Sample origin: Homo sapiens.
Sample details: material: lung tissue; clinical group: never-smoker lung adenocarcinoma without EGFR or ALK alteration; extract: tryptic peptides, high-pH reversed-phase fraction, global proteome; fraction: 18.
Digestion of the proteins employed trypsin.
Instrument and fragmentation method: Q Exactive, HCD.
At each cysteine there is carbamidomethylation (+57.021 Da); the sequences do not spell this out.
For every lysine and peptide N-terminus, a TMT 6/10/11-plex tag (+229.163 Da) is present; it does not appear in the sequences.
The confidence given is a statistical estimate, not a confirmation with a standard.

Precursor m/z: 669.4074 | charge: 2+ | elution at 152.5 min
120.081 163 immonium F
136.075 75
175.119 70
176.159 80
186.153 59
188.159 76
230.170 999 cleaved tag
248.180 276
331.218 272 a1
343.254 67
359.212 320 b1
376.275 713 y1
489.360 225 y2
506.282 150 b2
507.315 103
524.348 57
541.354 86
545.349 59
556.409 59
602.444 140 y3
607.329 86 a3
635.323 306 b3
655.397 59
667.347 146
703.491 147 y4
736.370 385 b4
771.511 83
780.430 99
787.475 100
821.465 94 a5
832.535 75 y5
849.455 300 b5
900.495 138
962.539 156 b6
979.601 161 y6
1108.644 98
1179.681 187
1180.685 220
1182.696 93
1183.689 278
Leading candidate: EFETLIK
How sure: very high
Mods: only the fixed ones; Calculated mass: 1336.8008 Da; Mass error: -0.4 ppm; Backbone bonds with an ion: 6 of 6; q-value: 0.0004; Taxon: Homo sapiens; Measured neutral mass: 1336.800 Da